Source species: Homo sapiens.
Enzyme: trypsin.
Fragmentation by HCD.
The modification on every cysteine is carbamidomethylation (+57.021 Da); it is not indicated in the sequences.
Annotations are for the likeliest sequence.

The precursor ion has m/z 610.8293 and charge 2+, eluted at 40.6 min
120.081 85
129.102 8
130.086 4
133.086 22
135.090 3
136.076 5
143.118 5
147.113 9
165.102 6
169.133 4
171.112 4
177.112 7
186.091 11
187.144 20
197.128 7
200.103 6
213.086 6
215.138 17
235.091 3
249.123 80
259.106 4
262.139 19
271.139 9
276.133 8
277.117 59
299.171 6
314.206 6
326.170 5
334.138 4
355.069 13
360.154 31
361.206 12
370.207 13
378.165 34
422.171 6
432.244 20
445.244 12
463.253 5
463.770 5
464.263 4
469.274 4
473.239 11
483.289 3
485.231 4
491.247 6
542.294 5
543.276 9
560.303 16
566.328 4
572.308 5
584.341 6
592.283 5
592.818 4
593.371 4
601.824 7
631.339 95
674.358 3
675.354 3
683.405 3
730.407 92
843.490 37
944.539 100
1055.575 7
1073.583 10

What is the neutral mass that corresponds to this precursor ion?
1219.644 Da, calculated as (m/z − 1.00728) × 2.

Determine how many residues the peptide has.
11 residues long.

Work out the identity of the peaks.
y_1 +K (147.113), y_2 +D (262.139), y_3 +V (361.206), y_4 +A (432.244), y_5 +Q (560.303), y_6 +A (631.339), y_7 +V (730.407), y_8 +L (843.490), y_9 +T (944.539), y_10 +Q(deam) (1073.583), b_2 +FQ(deam) (277.117), b_3 +T (378.165), b_4 +L (491.247), y_1-H2O (129.102), y_1-NH3 (130.086), y_5-H2O (542.294), y_5-NH3 (543.276), y_9-H2O²⁺ (463.770), y_9-NH3²⁺ (464.263), y_10-H2O (1055.575), b_2-H2O (259.106), b_3-H2O (360.154), b_4-H2O (473.239), b_5-H2O (572.308), a_2 (249.123), a_4 (463.253), p-H2O²⁺ (601.824), internal-VA-CO (143.118), internal-VA (171.112), internal-TL-CO (187.144), internal-TL-H2O (197.128), internal-AQ (200.103), internal-TL (215.138), internal-AQA (271.139), internal-VAQ (299.171), internal-TLV (314.206), internal-VAQA (370.207), immonium F (120.081)

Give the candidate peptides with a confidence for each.
1. FQ(deam)TLVAQAVDK [very strong, 99%]

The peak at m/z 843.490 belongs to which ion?
That peak, m/z 843.490, is y_8: the last 8 residues (LVAQAVDK), charge 1+.